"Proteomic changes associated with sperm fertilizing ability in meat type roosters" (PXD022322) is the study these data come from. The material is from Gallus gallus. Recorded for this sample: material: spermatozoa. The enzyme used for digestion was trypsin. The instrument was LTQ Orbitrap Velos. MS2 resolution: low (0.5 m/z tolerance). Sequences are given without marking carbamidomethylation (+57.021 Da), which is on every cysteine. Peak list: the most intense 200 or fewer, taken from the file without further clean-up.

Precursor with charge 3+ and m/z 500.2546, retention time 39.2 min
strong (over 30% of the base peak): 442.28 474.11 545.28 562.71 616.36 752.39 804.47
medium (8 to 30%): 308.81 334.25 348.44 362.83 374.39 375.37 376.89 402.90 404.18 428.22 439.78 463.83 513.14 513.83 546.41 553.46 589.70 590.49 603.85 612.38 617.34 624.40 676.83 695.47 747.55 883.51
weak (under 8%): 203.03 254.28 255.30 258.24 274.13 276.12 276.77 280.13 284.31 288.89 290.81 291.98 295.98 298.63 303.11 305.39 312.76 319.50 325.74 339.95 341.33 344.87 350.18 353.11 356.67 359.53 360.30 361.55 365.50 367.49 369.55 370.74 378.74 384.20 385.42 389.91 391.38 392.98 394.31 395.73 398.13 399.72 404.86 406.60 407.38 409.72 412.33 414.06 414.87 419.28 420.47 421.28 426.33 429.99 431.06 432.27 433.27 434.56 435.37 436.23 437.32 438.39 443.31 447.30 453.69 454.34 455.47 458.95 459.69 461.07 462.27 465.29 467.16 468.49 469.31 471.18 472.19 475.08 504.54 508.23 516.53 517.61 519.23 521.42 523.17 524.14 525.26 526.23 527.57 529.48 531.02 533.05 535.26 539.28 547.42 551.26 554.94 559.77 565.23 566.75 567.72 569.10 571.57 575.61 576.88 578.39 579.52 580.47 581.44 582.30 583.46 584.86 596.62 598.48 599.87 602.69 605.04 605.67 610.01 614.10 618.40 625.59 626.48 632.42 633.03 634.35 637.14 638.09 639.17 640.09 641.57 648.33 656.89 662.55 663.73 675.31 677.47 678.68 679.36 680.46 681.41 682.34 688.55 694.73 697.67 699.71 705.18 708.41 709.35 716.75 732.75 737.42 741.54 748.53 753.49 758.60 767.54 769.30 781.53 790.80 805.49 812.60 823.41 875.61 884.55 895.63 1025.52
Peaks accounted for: 375.37 y3 +VEK, 545.28 y5 +AV, 616.36 y6 +A, 308.81 y6++, 747.55 y7 +M, 374.39 y7++, 804.47 y8 +G, 402.90 y8++, 875.61 y9 +A, 280.13 b3 +AAH, 553.46 b5 +LC, 624.40 b6 +A, 695.47 b7 +A, 348.44 b7++, 752.39 b8 +G, 376.89 b8++, 883.51 b9 +M, 442.28 b9++, 513.14 b11++ +AA, 562.71 b12++ +V, 612.38 b13++ +V, 676.83 b14++ +E, 474.11 y10++ or y4, 546.41 y5 isotope, 617.34 y6 isotope, 625.59 b6 isotope, 748.53 y7 isotope, 753.49 b8 isotope, 805.49 y8 isotope, 884.55 b9 isotope
Possible sequences: {"AAHLCAAGMAAVVEK": "99%"}
Calculated mass: 1497.7432 Da
Mass error: -0.8 ppm
Intensity explained: 54%
Cleavages seen: 11 of 14
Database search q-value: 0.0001
From protein: hexokinase (HK3, A0A8V0Y5M6)
Residues: 964-978
Neutral mass: 1497.742 Da
Order not fixed by the main ion series: A1-H3, L4-C5